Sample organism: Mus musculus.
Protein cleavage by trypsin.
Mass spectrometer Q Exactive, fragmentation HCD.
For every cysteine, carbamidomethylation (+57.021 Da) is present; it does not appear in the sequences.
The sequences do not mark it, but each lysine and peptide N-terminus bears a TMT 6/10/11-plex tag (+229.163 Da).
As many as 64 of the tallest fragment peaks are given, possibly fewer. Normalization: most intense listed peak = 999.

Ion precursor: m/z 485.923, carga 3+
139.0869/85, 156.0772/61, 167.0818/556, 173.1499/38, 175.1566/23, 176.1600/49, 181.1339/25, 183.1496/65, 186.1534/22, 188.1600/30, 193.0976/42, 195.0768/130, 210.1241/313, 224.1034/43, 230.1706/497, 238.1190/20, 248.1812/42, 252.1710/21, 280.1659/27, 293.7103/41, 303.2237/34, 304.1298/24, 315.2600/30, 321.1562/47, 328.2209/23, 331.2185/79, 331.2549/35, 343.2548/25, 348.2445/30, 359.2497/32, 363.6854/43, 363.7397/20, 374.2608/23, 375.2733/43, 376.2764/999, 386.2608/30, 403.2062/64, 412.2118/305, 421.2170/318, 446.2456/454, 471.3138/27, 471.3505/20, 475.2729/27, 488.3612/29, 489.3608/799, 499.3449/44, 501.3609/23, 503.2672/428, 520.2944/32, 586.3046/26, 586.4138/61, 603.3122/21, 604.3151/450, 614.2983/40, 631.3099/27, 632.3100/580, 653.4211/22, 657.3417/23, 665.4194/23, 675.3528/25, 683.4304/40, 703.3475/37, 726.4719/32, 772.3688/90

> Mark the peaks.
y1 (376.2764) | y2 (489.3608) | y3 (586.4138) | y3^2 (293.7103) | b1 (331.2185) | b2 (446.2456) | b3 (503.2672) | b4 (632.3100) | b5 (703.3475) | y1-NH3 (359.2497) | y2-H2O (471.3505) | y4-H3PO4^2 (328.2209) | y5-H3PO4 (726.4719) | y5-H3PO4^2 (363.7397) | b4-H2O (614.2983) | b6-H3PO4 (772.3688) | a1 (303.2237) | a3 (475.2729) | a4 (604.3151) | a5 (675.3528) | tag ion (230.1706)

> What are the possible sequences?
TDGEAS[Phospho]PLK
Certainty: 0.99

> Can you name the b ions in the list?
b1, b2, b3, b4 and b5.